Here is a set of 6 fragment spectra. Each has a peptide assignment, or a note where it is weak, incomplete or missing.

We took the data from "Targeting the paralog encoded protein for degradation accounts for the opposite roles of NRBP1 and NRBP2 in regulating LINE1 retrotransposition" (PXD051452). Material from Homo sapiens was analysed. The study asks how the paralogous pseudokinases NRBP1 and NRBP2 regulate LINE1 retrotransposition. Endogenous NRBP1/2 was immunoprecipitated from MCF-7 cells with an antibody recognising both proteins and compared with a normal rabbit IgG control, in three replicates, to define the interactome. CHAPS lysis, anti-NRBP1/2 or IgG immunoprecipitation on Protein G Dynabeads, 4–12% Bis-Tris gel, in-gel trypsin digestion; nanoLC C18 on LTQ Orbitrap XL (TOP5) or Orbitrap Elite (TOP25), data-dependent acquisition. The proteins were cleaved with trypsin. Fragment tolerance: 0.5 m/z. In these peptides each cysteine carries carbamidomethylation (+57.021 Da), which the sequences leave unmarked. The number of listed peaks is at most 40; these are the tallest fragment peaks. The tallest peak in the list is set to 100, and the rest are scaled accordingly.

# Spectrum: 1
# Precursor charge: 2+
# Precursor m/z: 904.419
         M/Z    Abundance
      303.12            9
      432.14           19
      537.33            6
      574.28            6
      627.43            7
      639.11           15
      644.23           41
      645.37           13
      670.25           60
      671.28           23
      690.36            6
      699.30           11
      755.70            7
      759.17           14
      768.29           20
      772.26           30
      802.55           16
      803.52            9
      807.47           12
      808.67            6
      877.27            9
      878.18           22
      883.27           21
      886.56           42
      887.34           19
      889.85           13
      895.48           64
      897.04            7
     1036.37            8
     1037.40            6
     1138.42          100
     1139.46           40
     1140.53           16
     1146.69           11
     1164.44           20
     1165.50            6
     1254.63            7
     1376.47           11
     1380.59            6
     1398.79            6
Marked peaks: 303.12 -> y2+ +QR; 432.14 -> y3+ +E; 644.23 -> y5+ +PD; 772.26 -> y6+ +K; 1138.42 -> y9+ +HTQ; 627.43 -> y10++ +N[+0.9840]; 699.30 -> y12++ +GS; 768.29 -> y13++ +H; 670.25 -> b7+; 1036.37 -> b10+ +HTQ; 1164.44 -> b11+ +K; 1376.47 -> b13+ +PD; 883.27 -> y7-NH3+; 1380.59 -> y12-NH3+; 690.36 -> y12-H2O++; 537.33 -> b6-H2O+; 895.48 -> prec-H2O++; 645.37 -> y5+ isotope; 671.28 -> b7+ isotope; 1037.40 -> b10+ isotope; 1139.46 -> y9+ isotope; 1165.50 -> b11+ isotope
Suggested sequence: SVSHGSN[+0.9840]HTQKPDEQR (95%)
Modified residues: deamidation on N7; Molecular formula: C72H114N26O29; Calculated monoisotopic mass: 1806.8245 Da; From protein: Protein PRRC2C (PRRC2C, Q9Y520); Residues: 924-939

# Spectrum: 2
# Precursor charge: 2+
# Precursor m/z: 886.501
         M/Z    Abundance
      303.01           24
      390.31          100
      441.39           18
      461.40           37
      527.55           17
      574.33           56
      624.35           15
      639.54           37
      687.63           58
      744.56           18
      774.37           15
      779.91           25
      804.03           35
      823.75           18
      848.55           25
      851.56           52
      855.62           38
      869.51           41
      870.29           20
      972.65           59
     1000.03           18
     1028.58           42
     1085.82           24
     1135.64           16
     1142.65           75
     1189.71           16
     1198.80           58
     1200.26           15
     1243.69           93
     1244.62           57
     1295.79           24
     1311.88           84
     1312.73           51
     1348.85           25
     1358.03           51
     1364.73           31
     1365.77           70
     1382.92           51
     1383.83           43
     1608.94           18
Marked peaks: 390.31 -> y3+ +DQK; 461.40 -> y4+ +A; 574.33 -> y5+ +L; 687.63 -> y6+ +L; 1028.58 -> y9+ +NNL; 1142.65 -> y10+ +N; 1243.69 -> y11+ +T; 303.01 -> b2+ +[+42.0106]-IF; 744.56 -> b6+; 972.65 -> b8+ +NN; 1085.82 -> b9+ +L; 1198.80 -> b10+ +L; 1311.88 -> b11+ +L; 1382.92 -> b12+ +A; 1608.94 -> b14-NH3+; 1244.62 -> y11+ isotope; 1312.73 -> b11+ isotope; 1383.83 -> b12+ isotope
Suggested sequence: [+42.0106]-IFLLTNNNLLLADQK (80%); else anything else (20%)

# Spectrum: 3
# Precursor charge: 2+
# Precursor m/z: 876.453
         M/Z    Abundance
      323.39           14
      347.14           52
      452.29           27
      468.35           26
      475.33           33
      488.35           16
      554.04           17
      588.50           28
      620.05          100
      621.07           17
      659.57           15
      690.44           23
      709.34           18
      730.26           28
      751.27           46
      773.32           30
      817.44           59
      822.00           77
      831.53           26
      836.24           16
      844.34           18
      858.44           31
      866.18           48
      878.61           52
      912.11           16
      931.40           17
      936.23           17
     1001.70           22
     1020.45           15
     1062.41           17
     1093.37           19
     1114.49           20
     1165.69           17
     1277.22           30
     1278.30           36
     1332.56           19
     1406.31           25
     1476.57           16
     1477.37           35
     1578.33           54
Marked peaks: 347.14 -> y3+ +ATR; 475.33 -> y4+ +Q; 588.50 -> y5+ +L; 659.57 -> y6+ +A; 730.26 -> y7+ +A; 817.44 -> y8+ +S; 1001.70 -> y10+ +AL; 1114.49 -> y11+ +L; 452.29 -> b3+ +[+42.0106]-MYD; 751.27 -> b6+ +SVL; 1093.37 -> b10+; 1476.57 -> b14+; 620.05 -> b5-H2O+; 621.07 -> b5-H2O+ isotope
Suggested sequence: [+42.0106]-MYDSVLALSAALQATR (90%)
Modified residues: acetylation on the N-terminus; Molecular formula: C76H126N20O25S; Calculated monoisotopic mass: 1750.8924 Da; From protein: Claudin-7 (CLDN7, O95471); Residues: 66-81

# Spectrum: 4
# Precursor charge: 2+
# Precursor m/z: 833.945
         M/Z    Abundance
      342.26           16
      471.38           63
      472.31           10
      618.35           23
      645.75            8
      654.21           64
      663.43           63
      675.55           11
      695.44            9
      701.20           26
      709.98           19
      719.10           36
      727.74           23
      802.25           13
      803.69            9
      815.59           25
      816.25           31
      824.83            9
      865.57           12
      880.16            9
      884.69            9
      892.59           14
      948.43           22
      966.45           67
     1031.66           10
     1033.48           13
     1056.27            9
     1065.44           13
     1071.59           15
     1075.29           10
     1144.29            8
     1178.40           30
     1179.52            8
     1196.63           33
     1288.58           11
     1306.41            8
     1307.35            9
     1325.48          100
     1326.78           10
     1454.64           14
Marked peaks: 471.38 -> y4+; 618.35 -> y5+ +F; 675.55 -> y6+ +G; 865.57 -> y7+ +W[+3.9949]; 966.45 -> y8+ +T; 1065.44 -> y9+ +V; 1325.48 -> y11+ +PY; 663.43 -> y11++; 1454.64 -> y12+ +E; 727.74 -> y12++; 342.26 -> b3+ +IVE; 701.20 -> b6+ +PYV; 802.25 -> b7+ +T; 1196.63 -> b10+ +W[+3.9949]GF; 948.43 -> y8-H2O+; 719.10 -> y12-H2O++; 824.83 -> prec-H2O++; 472.31 -> y4+ isotope
Suggested sequence: IVEPYVTW[+3.9949]GFPNLK (90%)
Modified residues: oxidation to kynurenine on W8; Molecular formula: C81H119N17O21; Calculated monoisotopic mass: 1665.8766 Da; From protein: Ribosomal protein uL30-like (RPL7L1, Q6DKI1); Residues: 142-155

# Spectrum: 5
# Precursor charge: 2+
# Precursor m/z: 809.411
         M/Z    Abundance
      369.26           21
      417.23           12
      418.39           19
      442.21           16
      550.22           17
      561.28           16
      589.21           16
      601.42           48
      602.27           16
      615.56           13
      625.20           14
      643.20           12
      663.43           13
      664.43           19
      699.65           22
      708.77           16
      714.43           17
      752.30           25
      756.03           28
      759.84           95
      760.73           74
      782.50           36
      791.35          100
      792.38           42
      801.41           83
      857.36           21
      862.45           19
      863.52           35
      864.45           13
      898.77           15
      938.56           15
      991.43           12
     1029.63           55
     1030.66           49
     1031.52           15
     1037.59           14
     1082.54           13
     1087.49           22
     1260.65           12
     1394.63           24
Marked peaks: 417.23 -> y3+ +ELR; 601.42 -> y5+ +AI; 714.43 -> y6+ +I; 857.36 -> y7+ +E[+14.0157]; 1029.63 -> y9+ +GD; 759.84 -> y13++; 589.21 -> b5+; 561.28 -> a5+; 602.27 -> y5+ isotope
Suggested sequence: VPDNYGDE[+14.0157]IAIELR (40%); else anything else (60%)

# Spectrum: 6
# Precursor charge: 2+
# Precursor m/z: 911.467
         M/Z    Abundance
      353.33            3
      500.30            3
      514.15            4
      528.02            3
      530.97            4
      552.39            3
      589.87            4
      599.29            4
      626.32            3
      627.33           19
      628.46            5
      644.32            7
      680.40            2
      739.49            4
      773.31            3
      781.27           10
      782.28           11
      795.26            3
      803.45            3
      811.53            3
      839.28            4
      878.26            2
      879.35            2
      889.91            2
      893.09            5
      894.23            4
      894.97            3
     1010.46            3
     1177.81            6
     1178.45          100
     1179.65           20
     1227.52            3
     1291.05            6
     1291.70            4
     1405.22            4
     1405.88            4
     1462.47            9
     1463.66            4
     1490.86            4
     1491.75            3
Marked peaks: 552.39 -> y4+; 782.28 -> y6+ +TE; 1010.46 -> y8+ +DI; 1178.45 -> y10+ +PA; 589.87 -> y10++; 1291.70 -> y11+ +L; 1462.47 -> y13+ +GN; 781.27 -> y14++ +V; 644.32 -> b6+; 878.26 -> y7-NH3+; 514.15 -> b5-NH3+; 626.32 -> b6-H2O+; 627.33 -> b6-NH3+; 795.26 -> b8-NH3+; 628.46 -> b6-NH3+ isotope; 1463.66 -> y13+ isotope
Suggested sequence: LFVGNLPADITEDE[+14.0157]FK (60%); else LFVGNLPADITED[+14.0157]EFK (15%); else LFVGNLPADITE[+14.0157]DEFK (15%)
From protein: Splicing factor, proline- and glutamine-rich (SFPQ, P23246); Residues: 299-314